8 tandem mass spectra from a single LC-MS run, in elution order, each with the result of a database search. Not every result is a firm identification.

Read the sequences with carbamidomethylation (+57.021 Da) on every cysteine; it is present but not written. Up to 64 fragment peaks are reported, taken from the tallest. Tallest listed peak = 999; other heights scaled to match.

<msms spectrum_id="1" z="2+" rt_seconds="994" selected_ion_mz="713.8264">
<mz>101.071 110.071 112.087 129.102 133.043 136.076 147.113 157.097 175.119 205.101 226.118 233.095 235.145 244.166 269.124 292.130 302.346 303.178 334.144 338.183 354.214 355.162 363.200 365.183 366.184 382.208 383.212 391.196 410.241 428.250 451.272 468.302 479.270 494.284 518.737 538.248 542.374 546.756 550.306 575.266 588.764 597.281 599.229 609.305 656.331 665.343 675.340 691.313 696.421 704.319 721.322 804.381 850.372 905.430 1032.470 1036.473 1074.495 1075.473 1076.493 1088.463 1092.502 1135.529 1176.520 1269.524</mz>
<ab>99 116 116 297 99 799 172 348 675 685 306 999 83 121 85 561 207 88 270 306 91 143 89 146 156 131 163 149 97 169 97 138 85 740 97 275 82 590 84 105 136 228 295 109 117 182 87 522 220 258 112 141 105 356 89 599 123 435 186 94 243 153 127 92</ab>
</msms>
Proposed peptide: TMTPQEEDRYR picked at isotope +1 (near certain, 99%)
Bonds covered: 6 of 10; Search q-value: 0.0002; Observed mass: 1425.638 Da (M+1 peak); Order not shown by the fragments: T1-M2, P4-E7
Fragment ions:
y1+	175.119
y2+	338.183
y3+	494.284
y4+	609.305
y8+	1092.502
y8++	546.756
y9++	597.281
b2+	233.095
b3+	334.144
b9+	1088.463
y5-NH3+	721.322
y6-NH3+	850.372
y8-H2O+	1074.495
y8-NH3+	1075.473
y8-NH3++	538.248
y9-NH3+	1176.520
y9-NH3++	588.764
a2+	205.101
parent-H2O++	704.319
int. PQ	226.118
int. PQE	355.162
int. PQEED	599.229
imm Q	101.071
imm R-NH3	112.087
imm Y	136.076

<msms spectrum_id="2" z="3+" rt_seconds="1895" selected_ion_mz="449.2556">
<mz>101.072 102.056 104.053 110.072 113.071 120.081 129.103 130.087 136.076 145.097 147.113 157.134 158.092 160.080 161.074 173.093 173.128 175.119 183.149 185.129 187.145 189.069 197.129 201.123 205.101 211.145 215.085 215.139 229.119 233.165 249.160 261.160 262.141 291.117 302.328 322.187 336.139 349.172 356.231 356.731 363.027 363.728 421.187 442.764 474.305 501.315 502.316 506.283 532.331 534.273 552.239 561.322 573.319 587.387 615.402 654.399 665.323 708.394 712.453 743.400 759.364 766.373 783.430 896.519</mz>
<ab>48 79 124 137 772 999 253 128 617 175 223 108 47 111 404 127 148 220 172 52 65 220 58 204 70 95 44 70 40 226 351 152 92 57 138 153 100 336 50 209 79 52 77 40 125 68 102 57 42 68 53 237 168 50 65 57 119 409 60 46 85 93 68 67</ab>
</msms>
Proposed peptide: YITALEGHTLVK picked at isotope +1 (likely, 70%); or SLSRDEALSLVR (long shot, 10%)
The fragments do not clearly separate these candidates.
Observed mass: 1344.745 Da (M+1 peak)
Fragment ions under the best match:
y1+	147.113
y6+	654.399
y7+	783.430
y8+	896.519
y1-H2O+	129.103
y1-NH3+	130.087
a2+	249.160
imm E	102.056
imm H	110.072
imm Y	136.076

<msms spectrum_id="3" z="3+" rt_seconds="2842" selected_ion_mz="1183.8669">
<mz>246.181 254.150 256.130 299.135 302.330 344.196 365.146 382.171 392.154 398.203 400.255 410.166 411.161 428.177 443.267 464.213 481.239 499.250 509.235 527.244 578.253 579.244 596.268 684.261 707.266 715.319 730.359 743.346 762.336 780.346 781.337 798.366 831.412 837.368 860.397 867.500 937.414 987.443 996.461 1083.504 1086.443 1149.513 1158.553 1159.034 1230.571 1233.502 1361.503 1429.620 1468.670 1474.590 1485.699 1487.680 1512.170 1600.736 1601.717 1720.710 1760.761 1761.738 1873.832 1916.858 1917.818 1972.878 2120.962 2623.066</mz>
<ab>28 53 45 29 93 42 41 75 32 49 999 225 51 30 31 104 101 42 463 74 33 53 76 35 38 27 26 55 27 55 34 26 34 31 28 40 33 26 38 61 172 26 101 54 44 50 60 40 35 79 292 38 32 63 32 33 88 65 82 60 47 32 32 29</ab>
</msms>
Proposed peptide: EPSNVSTTGMNDPVFVLCDPSAFSHENTDPGVK picked at isotope +1 (very likely, 95%)
Bonds covered: 16 of 32; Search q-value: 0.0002; Observed mass: 3548.579 Da (M+1 peak); Order not shown by the fragments: E1-N4, S6-T7, T8-D12, P13-V14, P20-A22, H25-E26, N27-D29, P30-G31, V32-K33
Fragment ions:
y2+	246.181
y4+	400.255
y7+	730.359
y9+	996.461
y10+	1083.504
y11+	1230.571
y14+	1485.699
y14++	743.346
y15+	1600.736
y16+	1760.761
y17+	1873.832
y17++	937.414
y18+	1972.878
y21++	1158.553
b4+	428.177
b5+	527.244
b7+	715.319
b12+	1233.502
b14+	1429.620
y14-NH3+	1468.670
b4-H2O+	410.166
b5-H2O+	509.235
b6-H2O+	596.268
b8-H2O+	798.366
a5+	499.250
int. PGV	254.150
int. PSA	256.130
int. PSN	299.135
int. PVF	344.196
int. PSNV	398.203
int. PVFV	443.267

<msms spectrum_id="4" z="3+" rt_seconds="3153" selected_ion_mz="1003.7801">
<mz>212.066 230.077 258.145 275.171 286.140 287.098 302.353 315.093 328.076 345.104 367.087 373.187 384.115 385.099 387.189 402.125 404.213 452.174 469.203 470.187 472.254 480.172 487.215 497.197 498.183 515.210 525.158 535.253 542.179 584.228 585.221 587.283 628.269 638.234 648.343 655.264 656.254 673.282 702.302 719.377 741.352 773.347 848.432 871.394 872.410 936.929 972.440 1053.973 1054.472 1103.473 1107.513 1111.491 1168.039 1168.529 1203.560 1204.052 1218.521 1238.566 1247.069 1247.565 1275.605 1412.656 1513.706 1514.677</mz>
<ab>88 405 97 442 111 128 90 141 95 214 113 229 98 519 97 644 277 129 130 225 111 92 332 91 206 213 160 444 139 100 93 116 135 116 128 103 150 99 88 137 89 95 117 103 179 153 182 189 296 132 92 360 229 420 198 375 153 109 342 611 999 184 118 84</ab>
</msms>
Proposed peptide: DNDGLSALDYAMNNTHPACVEAIMEAGK picked at isotope +2 (near certain, 99%)
Bonds covered: 21 of 27; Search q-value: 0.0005; Observed mass: 3008.318 Da (M+2 peak); Order not shown by the fragments: D1-N2, P17-A18, C19-V20, A26-K28
Fragment ions:
y3+	275.171
y4+	404.213
y5+	535.253
y6+	648.343
y7+	719.377
y8+	848.432
y10+	1107.513
y12+	1275.605
y13+	1412.656
y14+	1513.706
y16++	871.394
y17++	936.929
y18++	972.440
y19++	1053.973
y20++	1111.491
y21++	1168.039
y22++	1203.560
y23++	1247.069
b2+	230.077
b3+	345.104
b4+	402.125
b5+	515.210
b7+	673.282
y3-NH3+	258.145
y4-NH3+	387.189
y23-NH3++	1238.566
b2-H2O+	212.066
b3-NH3+	328.076
b4-H2O+	384.115
b4-NH3+	385.099
b5-H2O+	497.197
b5-NH3+	498.183
b6-H2O+	584.228
b6-NH3+	585.221
b7-H2O+	655.264
b7-NH3+	656.254
a5+	487.215
int. DGL	286.140
int. NDG	287.098
y19++ 13C	1054.472
y22++ 13C	1204.052
y23++ 13C	1247.565

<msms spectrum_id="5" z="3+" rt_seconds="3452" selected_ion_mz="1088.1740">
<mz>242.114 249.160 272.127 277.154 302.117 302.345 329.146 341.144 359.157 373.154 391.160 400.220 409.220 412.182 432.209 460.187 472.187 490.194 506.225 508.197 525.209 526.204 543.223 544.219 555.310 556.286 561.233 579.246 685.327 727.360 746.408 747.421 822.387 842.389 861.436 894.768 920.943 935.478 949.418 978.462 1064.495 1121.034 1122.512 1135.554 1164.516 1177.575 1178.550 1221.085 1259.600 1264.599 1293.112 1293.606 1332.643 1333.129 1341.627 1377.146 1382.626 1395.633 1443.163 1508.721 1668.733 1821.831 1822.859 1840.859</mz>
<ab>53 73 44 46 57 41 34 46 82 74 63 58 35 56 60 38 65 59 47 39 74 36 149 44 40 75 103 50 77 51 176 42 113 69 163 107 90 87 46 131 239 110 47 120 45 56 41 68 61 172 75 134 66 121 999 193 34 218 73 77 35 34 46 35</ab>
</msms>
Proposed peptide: TSTSMAPGSSIIGDDMVYMQIVDDNMGIRR picked at isotope +2 (very likely, 90%)
Bonds covered: 12 of 29; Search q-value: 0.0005; Observed mass: 3261.500 Da (M+2 peak); Order not shown by the fragments: T1-M5, G13-D14, M16-D23, N25-R30
Fragment ions:
y6+	746.408
y7+	861.436
y15+	1840.859
y15++	920.943
y16++	978.462
y18++	1064.495
y19++	1121.034
y20++	1177.575
y21++	1221.085
y22++	1264.599
y23++	1293.112
y24++	1341.627
y25++	1377.146
b5+	508.197
b6+	579.246
y15-H2O+	1822.859
y24-H2O++	1332.643
y24-NH3++	1333.129
b3-H2O+	272.127
b4-H2O+	359.157
b5-H2O+	490.194
b6-H2O+	561.233
int. PGS	242.114
int. PGSS	329.146
int. PGSSII	555.310
y23++ 13C	1293.606

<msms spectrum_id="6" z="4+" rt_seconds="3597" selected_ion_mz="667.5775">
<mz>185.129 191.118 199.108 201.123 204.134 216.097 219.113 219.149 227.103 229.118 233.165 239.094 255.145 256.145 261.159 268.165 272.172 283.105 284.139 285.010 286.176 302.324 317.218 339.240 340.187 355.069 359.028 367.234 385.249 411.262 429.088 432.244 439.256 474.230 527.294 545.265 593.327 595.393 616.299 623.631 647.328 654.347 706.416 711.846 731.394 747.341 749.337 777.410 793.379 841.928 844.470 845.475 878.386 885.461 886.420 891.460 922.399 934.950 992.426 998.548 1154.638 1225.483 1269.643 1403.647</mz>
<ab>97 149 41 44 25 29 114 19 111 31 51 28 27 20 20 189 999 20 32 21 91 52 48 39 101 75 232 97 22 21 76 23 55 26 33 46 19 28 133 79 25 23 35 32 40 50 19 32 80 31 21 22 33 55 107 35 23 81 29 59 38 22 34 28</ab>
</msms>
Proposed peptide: ALTVPELVSQMFDNKNMMAASDPR picked at isotope +2 (likely, 75%); or ALTVPELVSQMFDN[+0.9840]KNMMAASDPR picked at isotope +1 (long shot, 10%)
A deamidated peptide is hard to tell from a heavier isotope of the unmodified one.
Observed mass: 2666.281 Da (M+2 peak)
Fragment ions under the best match:
y2+	272.172
y4+	474.230
y5+	545.265
y6+	616.299
y7+	747.341
y8+	878.386
y9+	992.426
b2+	185.129
b3+	286.176
b4+	385.249
y2-NH3+	255.145
b3-H2O+	268.165
b4-H2O+	367.234
b6-H2O+	593.327
b7-H2O+	706.416
int. PE-CO	199.108
int. TV	201.123
int. SQ	216.097
int. PE	227.103
int. PEL	340.187
int. LTVP	411.262
int. VPEL	439.256
int. PELVSQ	654.347

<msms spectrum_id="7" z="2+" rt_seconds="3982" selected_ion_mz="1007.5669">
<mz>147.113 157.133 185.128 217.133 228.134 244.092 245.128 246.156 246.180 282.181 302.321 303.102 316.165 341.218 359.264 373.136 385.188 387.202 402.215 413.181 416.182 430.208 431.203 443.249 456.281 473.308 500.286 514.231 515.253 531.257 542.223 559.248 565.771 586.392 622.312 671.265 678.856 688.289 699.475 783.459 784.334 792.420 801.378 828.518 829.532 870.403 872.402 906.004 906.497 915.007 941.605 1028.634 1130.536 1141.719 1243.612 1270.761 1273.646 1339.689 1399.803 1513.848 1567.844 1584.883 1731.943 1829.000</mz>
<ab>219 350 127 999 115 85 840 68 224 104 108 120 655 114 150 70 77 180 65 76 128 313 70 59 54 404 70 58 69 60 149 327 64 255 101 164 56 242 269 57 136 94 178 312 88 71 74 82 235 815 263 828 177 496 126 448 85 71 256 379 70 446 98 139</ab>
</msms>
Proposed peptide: AIPFANEELSLELLNLVK picked at isotope +1 (near certain, 99%)
Bonds covered: 16 of 17; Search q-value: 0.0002; Observed mass: 2013.119 Da (M+1 peak); Order not shown by the fragments: A1-I2
Fragment ions:
y1+	147.113
y2+	246.180
y3+	359.264
y4+	473.308
y5+	586.392
y6+	699.475
y7+	828.518
y8+	941.605
y9+	1028.634
y10+	1141.719
y11+	1270.761
y12+	1399.803
y13+	1513.848
y14+	1584.883
y15+	1731.943
y16+	1829.000
y16++	915.007
b2+	185.128
b3+	282.181
b5+	500.286
y4-NH3+	456.281
y14-NH3+	1567.844
y16-H2O++	906.004
y16-NH3++	906.497
a2+	157.133
int. PF-CO	217.133
int. LN	228.134
int. NE	244.092
int. PF	245.128
int. PFA	316.165
int. LLN	341.218
int. NEE	373.136
int. PFAN	430.208
int. ELSL	443.249
int. PFANE	559.248
int. PFANEE	688.289

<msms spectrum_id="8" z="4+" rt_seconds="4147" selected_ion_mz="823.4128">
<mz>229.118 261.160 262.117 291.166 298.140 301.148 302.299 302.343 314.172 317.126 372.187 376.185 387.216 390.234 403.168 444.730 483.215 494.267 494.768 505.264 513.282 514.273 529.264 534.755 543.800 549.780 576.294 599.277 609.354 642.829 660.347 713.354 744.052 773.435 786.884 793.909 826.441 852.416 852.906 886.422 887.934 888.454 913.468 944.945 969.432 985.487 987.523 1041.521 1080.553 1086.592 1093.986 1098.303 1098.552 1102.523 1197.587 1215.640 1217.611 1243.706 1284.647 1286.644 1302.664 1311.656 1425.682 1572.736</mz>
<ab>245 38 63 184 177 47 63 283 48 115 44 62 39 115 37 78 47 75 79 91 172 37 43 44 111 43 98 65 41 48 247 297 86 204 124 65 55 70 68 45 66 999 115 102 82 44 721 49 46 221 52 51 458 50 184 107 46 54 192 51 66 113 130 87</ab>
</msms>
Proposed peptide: RNEIFIDVVESVNAMFNNVGQSLHADVSGK picked at isotope +1 (near certain, 99%)
Bonds covered: 23 of 29; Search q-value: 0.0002; Observed mass: 3289.622 Da (M+1 peak); Order not shown by the fragments: R1-I4, N18-V19, S28-K30
Fragment ions:
y3+	291.166
y4+	390.234
y5+	505.264
y6+	576.294
y7+	713.354
y8+	826.441
y9+	913.468
y10+	1041.521
y11+	1098.552
y11++	549.780
y13+	1311.656
y14+	1425.682
y15++	786.884
y16++	852.416
y17++	887.934
y18++	944.945
y21++	1102.523
b4+	513.282
b5+	660.347
b6+	773.435
b6++	387.216
b7+	888.454
b7++	444.730
b8+	987.523
b8++	494.267
b9+	1086.592
b9++	543.800
b10+	1215.640
b11+	1302.664
b14++	793.909
y11-H2O+	1080.553
y19-H2O++	985.487
b11-H2O+	1284.647
b11-H2O++	642.829
int. ID	229.118
int. IF	261.160
int. FN	262.117
int. SVN	301.148
int. DVV	314.172
int. NAM	317.126
int. SVNA	372.187
int. FID	376.185
b8++ 13C	494.768

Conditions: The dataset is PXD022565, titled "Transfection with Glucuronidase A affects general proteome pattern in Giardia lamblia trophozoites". The sample material stems from Giardia duodenalis assemblage B. The protease used was trypsin. Acquisition details: instrument Q Exactive HF, fragmentation HCD.